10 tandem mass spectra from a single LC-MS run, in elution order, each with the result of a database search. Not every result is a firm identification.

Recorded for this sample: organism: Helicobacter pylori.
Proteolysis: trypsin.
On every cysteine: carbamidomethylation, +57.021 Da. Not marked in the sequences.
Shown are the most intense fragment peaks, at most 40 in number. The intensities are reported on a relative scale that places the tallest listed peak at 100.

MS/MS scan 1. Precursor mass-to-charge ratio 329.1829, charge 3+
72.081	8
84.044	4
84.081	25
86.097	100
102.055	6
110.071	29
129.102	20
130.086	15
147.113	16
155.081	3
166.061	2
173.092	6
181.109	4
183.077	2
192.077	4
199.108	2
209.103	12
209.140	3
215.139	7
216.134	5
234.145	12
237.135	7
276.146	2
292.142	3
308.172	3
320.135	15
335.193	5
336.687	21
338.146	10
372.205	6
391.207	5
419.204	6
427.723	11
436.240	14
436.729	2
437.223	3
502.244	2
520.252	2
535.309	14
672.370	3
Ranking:
- LEAHVTTSK, probability 99%
Mods: none
Molecular formula: C42H72N12O15
Precursor error: +2.9 ppm
Annotation: 147.113 y1, 234.145 y2, 335.193 y3, 436.240 y4, 535.309 y5, 672.370 y6, 336.687 y6 2+, 372.205 y7 2+, 436.729 y8 2+, 129.102 y1-H2O, 130.086 y1-NH3, 216.134 y2-H2O, 427.723 y8-H2O 2+, 215.139 a2, 181.109 internal AH-CO, 209.103 internal AH, 209.140 internal HV-CO, 237.135 internal HV, 308.172 internal AHV, 320.135 internal EAH-H2O, 338.146 internal EAH, 72.081 Imm-V, 84.044 Imm-E-H2O, 84.081 Imm-K-NH3, 86.097 Imm-L/I, 102.055 Imm-E, 110.071 Imm-H

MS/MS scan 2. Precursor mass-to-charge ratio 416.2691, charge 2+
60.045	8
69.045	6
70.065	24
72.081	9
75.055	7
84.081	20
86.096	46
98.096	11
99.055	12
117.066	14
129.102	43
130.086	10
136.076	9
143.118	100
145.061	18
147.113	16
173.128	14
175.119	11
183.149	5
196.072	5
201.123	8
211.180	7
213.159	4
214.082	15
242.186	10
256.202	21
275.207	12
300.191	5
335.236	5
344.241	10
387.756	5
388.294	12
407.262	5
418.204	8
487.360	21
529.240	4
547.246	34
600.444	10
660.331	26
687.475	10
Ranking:
- GSSLVLKK, probability 99%
Mods: none
Molecular formula: C37H70N10O11
Precursor error: +1.3 ppm
Annotation: 147.113 y1, 275.207 y2, 388.294 y3, 487.360 y4, 600.444 y5, 687.475 y6, 344.241 y6 2+, 387.756 y7 2+, 145.061 b2, 129.102 y1-H2O, 130.086 y1-NH3, 335.236 y6-H2O 2+, 214.082 b3-H2O, 117.066 a2, 407.262 p-H2O 2+, 300.191 internal SLV, 60.045 Imm-S, 72.081 Imm-V, 84.081 Imm-K-NH3, 86.096 Imm-L/I

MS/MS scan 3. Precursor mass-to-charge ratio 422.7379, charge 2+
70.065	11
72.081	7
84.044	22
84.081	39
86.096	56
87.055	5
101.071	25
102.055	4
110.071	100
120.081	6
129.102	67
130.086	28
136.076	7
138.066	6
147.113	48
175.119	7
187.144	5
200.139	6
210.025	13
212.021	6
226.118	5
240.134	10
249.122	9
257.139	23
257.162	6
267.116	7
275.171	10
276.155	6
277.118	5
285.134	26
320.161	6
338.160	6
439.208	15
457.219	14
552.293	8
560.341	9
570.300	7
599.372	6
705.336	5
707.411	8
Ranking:
- HFATLQK, probability 99%
Mods: none
Molecular formula: C39H61N11O10
Precursor error: +1.1 ppm
From protein: Porphobilinogen deaminase (hemC, P56140)
Protein positions: 209-215
Annotation: 147.113 y1, 275.171 y2, 560.341 y5, 707.411 y6, 285.134 b2, 457.219 b4, 570.300 b5, 129.102 y1-H2O, 130.086 y1-NH3, 257.162 y2-H2O, 338.160 b3-H2O, 439.208 b4-H2O, 552.293 b5-H2O, 257.139 a2, 320.161 internal FAT, 84.044 Imm-Q-NH3, 84.081 Imm-K-NH3, 86.096 Imm-L/I, 101.071 Imm-Q, 110.071 Imm-H, 120.081 Imm-F

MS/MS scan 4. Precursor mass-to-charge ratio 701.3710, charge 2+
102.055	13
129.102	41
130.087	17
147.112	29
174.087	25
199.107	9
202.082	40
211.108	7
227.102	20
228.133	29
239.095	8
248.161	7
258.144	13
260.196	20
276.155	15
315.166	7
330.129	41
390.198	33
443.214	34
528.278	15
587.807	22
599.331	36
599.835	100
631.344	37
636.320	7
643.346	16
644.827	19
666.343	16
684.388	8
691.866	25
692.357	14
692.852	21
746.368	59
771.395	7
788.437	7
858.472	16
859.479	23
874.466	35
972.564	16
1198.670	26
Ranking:
- INSNVKDGAINEK, probability 99%
Mods: none
Molecular formula: C58H100N18O22
Precursor error: +1.1 ppm
From protein: Cytotoxin associated protein A (cagA, G3XI05)
Protein positions: 191-203
Annotation: 147.112 y1, 276.155 y2, 390.198 y3, 631.344 y6, 746.368 y7, 874.466 y8, 587.807 y11 2+, 644.827 y12 2+, 228.133 b2, 315.166 b3, 528.278 b5, 771.395 b7, 129.102 y1-H2O, 130.087 y1-NH3, 258.144 y2-H2O, 636.320 y12-NH3 2+, 211.108 b2-NH3, 692.357 p-H2O 2+, 692.852 p-NH3 2+, 174.087 internal NS-CO, 202.082 internal NS, 102.055 Imm-E

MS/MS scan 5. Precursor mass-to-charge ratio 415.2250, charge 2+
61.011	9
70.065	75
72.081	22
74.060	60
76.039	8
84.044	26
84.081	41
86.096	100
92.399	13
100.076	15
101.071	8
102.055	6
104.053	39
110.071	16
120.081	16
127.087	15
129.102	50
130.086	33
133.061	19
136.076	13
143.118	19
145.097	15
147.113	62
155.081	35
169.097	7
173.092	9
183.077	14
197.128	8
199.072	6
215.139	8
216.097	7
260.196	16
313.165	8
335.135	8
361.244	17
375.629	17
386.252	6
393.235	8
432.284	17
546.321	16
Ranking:
- [Gln->pyro-Glu]-QATNATIK, probability 99%
Mods: cyclisation to pyroglutamate on the N-terminus
Molecular formula: C35H60N10O13
Precursor error: +1.6 ppm
Annotation: 147.113 y1, 260.196 y2, 361.244 y3, 432.284 y4, 546.321 y5, 183.077 b2, 129.102 y1-H2O, 130.086 y1-NH3, 84.044 a1, 155.081 a2, 74.060 Imm-T, 84.081 Imm-K-NH3, 86.096 Imm-L/I, 101.071 Imm-Q

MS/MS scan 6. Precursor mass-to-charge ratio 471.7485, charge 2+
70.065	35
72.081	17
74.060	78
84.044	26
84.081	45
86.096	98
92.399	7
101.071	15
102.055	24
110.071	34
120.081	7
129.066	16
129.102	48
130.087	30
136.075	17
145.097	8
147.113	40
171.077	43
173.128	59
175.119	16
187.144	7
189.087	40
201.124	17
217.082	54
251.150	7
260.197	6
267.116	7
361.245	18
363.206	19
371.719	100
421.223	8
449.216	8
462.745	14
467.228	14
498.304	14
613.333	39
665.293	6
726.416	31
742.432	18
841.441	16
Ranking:
- TDIDHTLK, probability 99%
Mods: none
Molecular formula: C40H67N11O15
Precursor error: +0.7 ppm
Annotation: 147.113 y1, 260.197 y2, 361.245 y3, 498.304 y4, 613.333 y5, 726.416 y6, 841.441 y7, 421.223 y7 2+, 217.082 b2, 129.102 y1-H2O, 130.087 y1-NH3, 665.293 b6-H2O, 74.060 a1, 189.087 a2, 462.745 p-H2O 2+, 467.228 internal IDHT, 84.081 Imm-K-NH3, 86.096 Imm-L/I, 110.071 Imm-H

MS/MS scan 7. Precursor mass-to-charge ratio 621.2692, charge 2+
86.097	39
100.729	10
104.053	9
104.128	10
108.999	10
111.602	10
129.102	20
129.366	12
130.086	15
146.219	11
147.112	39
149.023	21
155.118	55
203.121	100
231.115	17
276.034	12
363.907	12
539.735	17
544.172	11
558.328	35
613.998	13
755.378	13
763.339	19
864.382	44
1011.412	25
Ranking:
- VMM[Oxidation]TNCDNLK, probability 45%
- VMM[Oxidation]TNCDNIK, probability 45%
I/L variants: identical fragment masses.
Annotation under the best match: 147.112 y1, 763.339 y6, 864.382 y7, 1011.412 y8, 231.115 b2, 129.102 y1-H2O, 130.086 y1-NH3, 203.121 a2, 86.097 Imm-L/I, 104.053 Imm-M

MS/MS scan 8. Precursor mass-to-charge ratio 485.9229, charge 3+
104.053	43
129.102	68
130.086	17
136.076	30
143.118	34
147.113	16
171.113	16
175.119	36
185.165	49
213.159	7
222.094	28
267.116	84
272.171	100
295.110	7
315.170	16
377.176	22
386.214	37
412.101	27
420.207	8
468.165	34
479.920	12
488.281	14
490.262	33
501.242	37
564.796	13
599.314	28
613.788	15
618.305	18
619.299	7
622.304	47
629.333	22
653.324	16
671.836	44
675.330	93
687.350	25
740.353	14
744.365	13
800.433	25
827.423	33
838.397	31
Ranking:
- LVDRDIDKDNPR, probability 99%
Mods: none
Molecular formula: C60H102N20O22
Precursor error: -0.6 ppm
Annotation: 175.119 y1, 272.171 y2, 386.214 y3, 501.242 y4, 629.333 y5, 315.170 y5 2+, 744.365 y6, 564.796 y9 2+, 622.304 y10 2+, 671.836 y11 2+, 213.159 b2, 599.314 b5, 827.423 b7, 613.788 y10-NH3 2+, 185.165 a2, 479.920 p-H2O 3+

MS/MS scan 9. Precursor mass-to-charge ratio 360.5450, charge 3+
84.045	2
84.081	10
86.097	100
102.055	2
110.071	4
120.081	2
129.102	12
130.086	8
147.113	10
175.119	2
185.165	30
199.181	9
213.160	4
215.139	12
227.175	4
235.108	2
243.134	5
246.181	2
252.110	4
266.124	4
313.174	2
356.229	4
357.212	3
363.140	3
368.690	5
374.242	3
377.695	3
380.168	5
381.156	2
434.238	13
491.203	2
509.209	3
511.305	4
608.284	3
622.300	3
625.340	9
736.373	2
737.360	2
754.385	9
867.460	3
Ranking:
- IVLENHQVK, probability 45%
- VILENHQVK, probability 45%
The fragments do not clearly separate these candidates.
Annotation under the best match: 147.113 y1, 246.181 y2, 374.242 y3, 511.305 y4, 625.340 y5, 313.174 y5 2+, 754.385 y6, 377.695 y6 2+, 867.460 y7, 434.238 y7 2+, 213.160 b2, 129.102 y1-H2O, 130.086 y1-NH3, 356.229 y3-H2O, 357.212 y3-NH3, 736.373 y6-H2O, 737.360 y6-NH3, 368.690 y6-H2O 2+, 185.165 a2, 215.139 internal LE-CO, 243.134 internal LE, 252.110 internal NH, 266.124 internal HQ, 380.168 internal NHQ, 509.209 internal ENHQ, 84.045 Imm-E-H2O, 84.081 Imm-K-NH3, 86.097 Imm-L/I, 102.055 Imm-E, 110.071 Imm-H

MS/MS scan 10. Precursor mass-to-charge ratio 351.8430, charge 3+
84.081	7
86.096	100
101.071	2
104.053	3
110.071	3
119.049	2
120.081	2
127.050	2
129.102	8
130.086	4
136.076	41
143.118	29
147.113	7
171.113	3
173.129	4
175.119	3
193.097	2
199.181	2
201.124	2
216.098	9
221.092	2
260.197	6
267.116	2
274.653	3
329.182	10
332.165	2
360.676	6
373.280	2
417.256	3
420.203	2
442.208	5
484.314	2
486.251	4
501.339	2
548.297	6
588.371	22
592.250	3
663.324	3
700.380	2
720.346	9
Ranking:
- GLYGDMNRK, probability 99%
Mods: none
Molecular formula: C44H72N14O14S
Precursor error: -0.1 ppm
Annotation: 147.113 y1, 417.256 y3, 548.297 y4, 274.653 y4 2+, 663.324 y5, 332.165 y5 2+, 720.346 y6, 360.676 y6 2+, 442.208 y7 2+, 171.113 b2, 129.102 y1-H2O, 130.086 y1-NH3, 143.118 a2, 193.097 internal YG-CO, 221.092 internal YG, 84.081 Imm-K-NH3, 86.096 Imm-L/I, 104.053 Imm-M, 136.076 Imm-Y